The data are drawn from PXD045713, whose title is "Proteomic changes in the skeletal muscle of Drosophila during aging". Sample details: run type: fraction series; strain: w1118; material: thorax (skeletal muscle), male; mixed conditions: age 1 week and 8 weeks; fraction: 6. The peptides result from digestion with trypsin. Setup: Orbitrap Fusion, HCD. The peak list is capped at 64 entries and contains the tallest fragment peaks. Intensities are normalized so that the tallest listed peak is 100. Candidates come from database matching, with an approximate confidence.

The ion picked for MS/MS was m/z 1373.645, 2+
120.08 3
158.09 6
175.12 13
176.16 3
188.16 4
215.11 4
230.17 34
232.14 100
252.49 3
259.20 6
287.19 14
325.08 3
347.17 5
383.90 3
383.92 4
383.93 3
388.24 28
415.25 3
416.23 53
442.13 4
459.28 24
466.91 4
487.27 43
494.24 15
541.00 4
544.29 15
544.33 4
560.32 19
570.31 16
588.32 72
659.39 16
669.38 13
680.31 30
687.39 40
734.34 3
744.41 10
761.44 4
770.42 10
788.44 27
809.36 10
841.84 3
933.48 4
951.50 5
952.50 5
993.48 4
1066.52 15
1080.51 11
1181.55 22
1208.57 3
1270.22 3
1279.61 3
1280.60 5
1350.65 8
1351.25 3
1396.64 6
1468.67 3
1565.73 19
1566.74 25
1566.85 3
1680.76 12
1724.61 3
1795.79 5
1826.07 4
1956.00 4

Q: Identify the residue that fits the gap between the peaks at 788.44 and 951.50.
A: They sit 163.06 apart, and that matches tyrosine (Y) (residue mass 163.06).

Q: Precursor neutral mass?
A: The neutral mass is 2745.275 Da, from (m/z − 1.00728) × 2.

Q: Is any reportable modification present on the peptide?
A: Yes, the following: a TMT 6/10/11-plex tag on the N-terminus.

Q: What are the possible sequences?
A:
* [TMT6plex]-GEATVTYDDTNAAQSAIEWFDGR	0.99

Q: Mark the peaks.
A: Imm-F 120.08; y1-NH3 158.09; y1 175.12; y2-NH3 215.11; whole tag 230.17; y2 232.14; a1 259.20; b1 287.19; y3 347.17; a2 388.24; b2 416.23; a3 459.28; b3 487.27; y4 494.24; a4 560.32; b4-H2O 570.31; b4 588.32; a5 659.39; b5-H2O 669.38; y5 680.31; b5 687.39; b6-H2O 770.42; b6 788.44; y6 809.36; b7-H2O 933.48; b7 951.50; b7 isotope 952.50; y8 993.48; b8 1066.52; y9 1080.51; b9 1181.55; y10 1208.57; y11 1279.61; y11 isotope 1280.60; y12 1350.65; b11 1396.64; y14 1565.73; y14 isotope 1566.74; y15 1680.76; y16 1795.79